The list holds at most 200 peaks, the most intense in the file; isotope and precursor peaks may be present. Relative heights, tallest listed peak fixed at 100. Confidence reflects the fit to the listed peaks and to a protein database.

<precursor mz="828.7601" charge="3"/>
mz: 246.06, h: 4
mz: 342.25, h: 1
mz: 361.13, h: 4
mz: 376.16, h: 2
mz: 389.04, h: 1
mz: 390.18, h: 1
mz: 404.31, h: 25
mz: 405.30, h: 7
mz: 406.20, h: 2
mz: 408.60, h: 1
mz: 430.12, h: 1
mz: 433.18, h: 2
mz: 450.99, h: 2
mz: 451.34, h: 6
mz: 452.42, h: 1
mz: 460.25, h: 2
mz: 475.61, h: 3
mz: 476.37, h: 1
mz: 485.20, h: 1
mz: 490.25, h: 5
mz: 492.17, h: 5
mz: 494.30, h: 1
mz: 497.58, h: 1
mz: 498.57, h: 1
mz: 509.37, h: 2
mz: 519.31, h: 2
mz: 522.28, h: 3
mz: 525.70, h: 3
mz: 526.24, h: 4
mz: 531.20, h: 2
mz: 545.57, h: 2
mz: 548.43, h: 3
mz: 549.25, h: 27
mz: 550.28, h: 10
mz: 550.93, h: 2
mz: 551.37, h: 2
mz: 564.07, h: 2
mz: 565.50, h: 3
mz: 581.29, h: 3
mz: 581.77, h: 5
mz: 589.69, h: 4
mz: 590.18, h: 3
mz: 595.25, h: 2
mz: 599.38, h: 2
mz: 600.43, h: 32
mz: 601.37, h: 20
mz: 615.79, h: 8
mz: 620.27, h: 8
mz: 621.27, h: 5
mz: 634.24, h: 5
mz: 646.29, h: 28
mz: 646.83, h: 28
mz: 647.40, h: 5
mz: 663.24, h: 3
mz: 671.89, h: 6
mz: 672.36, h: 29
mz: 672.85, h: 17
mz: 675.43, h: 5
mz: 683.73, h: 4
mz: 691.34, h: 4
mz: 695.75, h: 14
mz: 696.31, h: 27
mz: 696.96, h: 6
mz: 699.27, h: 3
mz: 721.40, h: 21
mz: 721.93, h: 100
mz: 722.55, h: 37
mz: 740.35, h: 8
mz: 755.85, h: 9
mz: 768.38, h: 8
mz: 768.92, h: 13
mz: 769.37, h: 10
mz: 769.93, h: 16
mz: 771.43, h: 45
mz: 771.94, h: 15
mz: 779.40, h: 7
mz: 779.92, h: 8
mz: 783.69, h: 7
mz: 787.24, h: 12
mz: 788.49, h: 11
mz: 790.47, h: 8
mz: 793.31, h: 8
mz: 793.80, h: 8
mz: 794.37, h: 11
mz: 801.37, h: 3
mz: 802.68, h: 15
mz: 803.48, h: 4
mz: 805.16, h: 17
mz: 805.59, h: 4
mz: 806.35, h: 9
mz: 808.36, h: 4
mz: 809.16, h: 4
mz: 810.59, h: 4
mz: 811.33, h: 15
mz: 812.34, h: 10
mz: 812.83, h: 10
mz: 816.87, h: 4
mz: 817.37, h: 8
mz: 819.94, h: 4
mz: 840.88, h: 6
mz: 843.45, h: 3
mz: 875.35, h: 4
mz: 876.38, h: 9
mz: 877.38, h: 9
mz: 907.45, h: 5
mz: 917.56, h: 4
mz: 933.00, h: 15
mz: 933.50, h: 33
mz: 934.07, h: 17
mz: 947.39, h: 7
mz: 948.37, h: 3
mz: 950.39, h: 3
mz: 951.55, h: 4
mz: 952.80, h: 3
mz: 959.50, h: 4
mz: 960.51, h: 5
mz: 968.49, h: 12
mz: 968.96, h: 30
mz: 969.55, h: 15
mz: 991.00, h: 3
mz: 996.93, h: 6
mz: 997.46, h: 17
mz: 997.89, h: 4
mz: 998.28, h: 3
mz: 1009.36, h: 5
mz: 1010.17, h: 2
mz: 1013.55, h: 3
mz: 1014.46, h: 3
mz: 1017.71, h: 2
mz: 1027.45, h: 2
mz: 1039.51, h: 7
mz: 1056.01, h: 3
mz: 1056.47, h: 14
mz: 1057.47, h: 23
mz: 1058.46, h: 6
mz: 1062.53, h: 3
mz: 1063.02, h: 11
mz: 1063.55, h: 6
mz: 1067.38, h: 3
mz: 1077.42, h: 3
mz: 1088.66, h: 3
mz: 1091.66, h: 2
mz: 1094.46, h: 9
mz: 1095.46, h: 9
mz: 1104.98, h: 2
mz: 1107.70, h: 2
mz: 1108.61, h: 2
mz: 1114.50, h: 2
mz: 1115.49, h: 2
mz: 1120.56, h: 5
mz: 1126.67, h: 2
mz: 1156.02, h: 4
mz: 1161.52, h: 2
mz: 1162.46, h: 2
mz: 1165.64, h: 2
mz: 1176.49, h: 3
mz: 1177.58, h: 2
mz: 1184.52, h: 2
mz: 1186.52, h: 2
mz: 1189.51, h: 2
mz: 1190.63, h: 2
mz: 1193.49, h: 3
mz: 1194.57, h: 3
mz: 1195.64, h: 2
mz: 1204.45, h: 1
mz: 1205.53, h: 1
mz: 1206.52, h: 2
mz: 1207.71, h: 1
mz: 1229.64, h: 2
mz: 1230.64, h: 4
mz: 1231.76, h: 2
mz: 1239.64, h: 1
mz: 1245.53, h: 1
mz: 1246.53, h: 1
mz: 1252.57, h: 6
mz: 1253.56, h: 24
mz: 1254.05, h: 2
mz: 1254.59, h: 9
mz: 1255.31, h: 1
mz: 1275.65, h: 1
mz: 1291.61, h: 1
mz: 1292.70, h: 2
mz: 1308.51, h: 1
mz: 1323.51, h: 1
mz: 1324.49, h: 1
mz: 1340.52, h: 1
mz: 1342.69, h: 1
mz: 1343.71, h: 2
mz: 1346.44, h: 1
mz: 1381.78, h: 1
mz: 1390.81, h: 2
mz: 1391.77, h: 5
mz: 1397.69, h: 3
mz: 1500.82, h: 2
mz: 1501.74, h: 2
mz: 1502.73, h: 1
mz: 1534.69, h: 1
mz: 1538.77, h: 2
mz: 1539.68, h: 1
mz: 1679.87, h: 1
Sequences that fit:
* (tmtpro)-QSGPAAYAQLVFAANAAGMDAR 0.90
Mods: a TMTpro tag on the N-terminus
Elemental formula: C102[13C]7H171N29[15N]2O33S
Precursor mass error: +1.3 ppm
Bonds covered: 10 of 21
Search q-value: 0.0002
Protein's organism: Streptomyces formicae
Observed mass: 2483.258 Da
Residues the ladder does not order: Q1-L10, A14-N15, A21-R22
What each peak is: 246.06: y2, 361.13: y3, 549.25: y5, 620.27: y6, 691.34: y7, 876.38: y9, 947.39: y10, 1094.46: y11, 1193.49: y12, 696.31: b11²⁺, 769.37: b12²⁺, 933.00: b16²⁺, 968.96: b17²⁺, 997.46: b18²⁺, 1063.02: b19²⁺, 531.20: y5-H2O, 788.49: a6 or y8-NH3, 805.16: b13²⁺ or y8, 550.28: y5 isotope, 948.37: y10 isotope, 1194.57: y12 isotope

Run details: The sample was obtained from Streptomyces formicae. Sample details: material: whole-cell biomass; medium: SFM agar; time: 5 days growth. Proteins were cut into peptides with trypsin. How were the spectra acquired? On Orbitrap Eclipse, using CID. Expect fragment mass errors of up to 0.5 m/z.